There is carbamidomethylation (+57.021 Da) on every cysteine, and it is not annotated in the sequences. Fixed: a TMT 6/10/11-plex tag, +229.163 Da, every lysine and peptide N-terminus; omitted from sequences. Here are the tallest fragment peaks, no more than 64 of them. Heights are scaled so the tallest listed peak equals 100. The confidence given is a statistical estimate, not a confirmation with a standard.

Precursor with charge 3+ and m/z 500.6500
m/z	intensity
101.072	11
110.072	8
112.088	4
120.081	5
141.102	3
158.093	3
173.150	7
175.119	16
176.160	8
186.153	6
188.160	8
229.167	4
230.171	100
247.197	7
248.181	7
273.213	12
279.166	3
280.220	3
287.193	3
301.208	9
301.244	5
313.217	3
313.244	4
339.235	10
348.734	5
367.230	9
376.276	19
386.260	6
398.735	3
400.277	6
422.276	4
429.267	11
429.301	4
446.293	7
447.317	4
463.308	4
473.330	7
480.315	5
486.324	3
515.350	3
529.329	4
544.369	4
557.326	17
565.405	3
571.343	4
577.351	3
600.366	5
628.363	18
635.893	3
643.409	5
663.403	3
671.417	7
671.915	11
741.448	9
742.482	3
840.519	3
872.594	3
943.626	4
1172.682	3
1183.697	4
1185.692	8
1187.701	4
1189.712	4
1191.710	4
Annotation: 101.072 imm Q, 112.088 imm R-NH3, 158.093 y1-NH3+, 175.119 y1+, 230.171 whole tag, 273.213 a1+, 301.208 b1+, 429.267 b2+, 515.350 y2-NH3+, 529.329 a3+, 557.326 b3+, 600.366 a4+, 628.363 b4+, 643.409 y3-NH3+, 741.448 b5+, 742.482 y4-NH3+, 840.519 b6+, 872.594 y5+, 943.626 y6+
Peptide call: AQQALVQKR
ID confidence: fairly high, 90%
Mods: only the fixed ones; Theoretical neutral mass: 1498.9349 Da; Mass error: -4.5 ppm; Share of listed intensity explained: 50%; Cleavages seen: 7 of 8; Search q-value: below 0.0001; Source protein: ATP synthase peripheral stalk subunit b, mitochondrial (Atp5pb, Q9CQQ7); Organism: Mus musculus; Neutral mass: 1498.928 Da

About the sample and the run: The sample derives from Mus musculus. Sample conditions: material: skeletal muscle. Digestion protease: trypsin. MS instrument: Q Exactive HF.